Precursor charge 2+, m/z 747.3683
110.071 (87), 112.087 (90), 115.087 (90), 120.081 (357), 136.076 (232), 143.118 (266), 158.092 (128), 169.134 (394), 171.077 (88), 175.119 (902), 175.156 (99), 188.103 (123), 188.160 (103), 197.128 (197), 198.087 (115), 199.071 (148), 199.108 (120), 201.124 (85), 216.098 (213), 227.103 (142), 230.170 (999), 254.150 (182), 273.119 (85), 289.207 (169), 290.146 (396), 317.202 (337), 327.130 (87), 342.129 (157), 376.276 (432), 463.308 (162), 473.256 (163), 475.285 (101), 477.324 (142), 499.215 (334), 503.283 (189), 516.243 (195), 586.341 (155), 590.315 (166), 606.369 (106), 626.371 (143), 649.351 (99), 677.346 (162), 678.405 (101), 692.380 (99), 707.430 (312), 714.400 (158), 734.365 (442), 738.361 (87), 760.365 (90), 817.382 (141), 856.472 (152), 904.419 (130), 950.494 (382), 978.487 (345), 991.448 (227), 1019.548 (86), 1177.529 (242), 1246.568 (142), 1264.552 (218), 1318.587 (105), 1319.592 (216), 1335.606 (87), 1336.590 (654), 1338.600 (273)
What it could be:
1. [TMT6plex]-SWSSGPFPEDR, 0.99
Mods: a TMT 6/10/11-plex tag on the N-terminus
Elemental formula: C64[13C]4H97N16[15N]O21
Calculated mass: 1492.7149 Da
Mass error: +4.7 ppm
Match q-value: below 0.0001
Protein match: Schlafen family member 11 (SLFN11, Q7Z7L1)
Taxon: Homo sapiens
Residues whose order the peaks leave open: P6-F7, P8-E9
Ions assigned:
- 175.119: y1
- 290.146: y2
- 516.243: y4
- 760.365: y6
- 817.382: y7
- 904.419: y8
- 991.448: y9
- 1177.529: y10
- 317.202: b1
- 503.283: b2
- 590.315: b3
- 677.346: b4
- 734.365: b5
- 978.487: b7
- 158.092: y1-NH3
- 273.119: y2-NH3
- 499.215: y4-NH3
- 289.207: a1
- 475.285: a2
- 649.351: a4
- 950.494: a7
- 738.361: precursor-H2O 2+
- 342.129: int PED
- 112.087: imm. R-NH3
- 120.081: imm. F
- 230.170: intact tag

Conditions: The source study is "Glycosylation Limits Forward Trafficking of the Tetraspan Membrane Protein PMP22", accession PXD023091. Biological source: Homo sapiens. Recorded for this sample: strain: HEK293; material: cell lysate; treatment: anti-myc co-immunoprecipitation (PMP22 bait); extract: anti-myc immunoprecipitate; method: TMT 6-plex, MudPIT LC-MS/MS. The peptides result from digestion with trypsin. Dissociation method: HCD.